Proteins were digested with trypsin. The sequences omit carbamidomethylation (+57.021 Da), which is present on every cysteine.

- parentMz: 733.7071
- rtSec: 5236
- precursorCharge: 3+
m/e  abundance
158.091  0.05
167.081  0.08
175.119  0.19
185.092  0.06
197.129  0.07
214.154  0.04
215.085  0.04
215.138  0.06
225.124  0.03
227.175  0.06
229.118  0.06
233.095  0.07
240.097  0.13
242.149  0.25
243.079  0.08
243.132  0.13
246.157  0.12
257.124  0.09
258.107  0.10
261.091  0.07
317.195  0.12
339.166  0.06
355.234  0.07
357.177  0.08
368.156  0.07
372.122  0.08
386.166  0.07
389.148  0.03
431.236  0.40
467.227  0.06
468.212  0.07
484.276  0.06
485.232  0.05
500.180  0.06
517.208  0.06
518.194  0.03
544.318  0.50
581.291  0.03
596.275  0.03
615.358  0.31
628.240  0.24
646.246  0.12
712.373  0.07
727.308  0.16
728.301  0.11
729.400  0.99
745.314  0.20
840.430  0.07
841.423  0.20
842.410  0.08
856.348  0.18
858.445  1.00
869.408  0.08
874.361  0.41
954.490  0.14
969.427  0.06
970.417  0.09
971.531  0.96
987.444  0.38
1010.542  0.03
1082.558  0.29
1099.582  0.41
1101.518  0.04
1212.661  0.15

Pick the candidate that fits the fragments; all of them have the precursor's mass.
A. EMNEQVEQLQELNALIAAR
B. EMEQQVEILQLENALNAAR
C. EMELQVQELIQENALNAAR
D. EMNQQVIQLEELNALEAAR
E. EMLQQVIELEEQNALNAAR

Selected: B, EMEQQVEILQLENALNAAR.

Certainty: very strong
Fragment annotation:
  158.091 y1-NH3
  175.119 y1
  214.154 internal LQ-CO
  215.138 internal EI-CO
  225.124 internal EI-H2O
  227.175 internal IL
  229.118 internal VE
  233.095 a2
  240.097 internal EQ-H2O
  242.149 internal LQ
  243.079 b2-H2O
  243.132 internal EI
  246.157 y2
  257.124 internal QQ
  258.107 internal EQ
  261.091 b2
  317.195 y3
  339.166 internal QVE-H2O
  355.234 internal ILQ
  357.177 internal QVE
  368.156 internal EQQ-H2O
  372.122 b3-H2O
  386.166 internal EQQ
  389.148 internal MEQ
  431.236 y4
  484.276 internal EILQ
  485.232 internal EQQV
  500.180 b4-H2O
  517.208 internal MEQQ
  518.194 b4
  544.318 y5
  615.358 y6
  628.240 b5-H2O
  646.246 b5
  712.373 y7-NH3
  727.308 b6-H2O
  728.301 b6-NH3
  729.400 y7
  745.314 b6
  840.430 y8-H2O
  841.423 y8-NH3
  856.348 b7-H2O
  858.445 y8
  874.361 b7
  954.490 y9-NH3
  969.427 b8-H2O
  970.417 b8-NH3
  971.531 y9
  987.444 b8
  1082.558 y10-NH3
  1099.582 y10
  1212.661 y11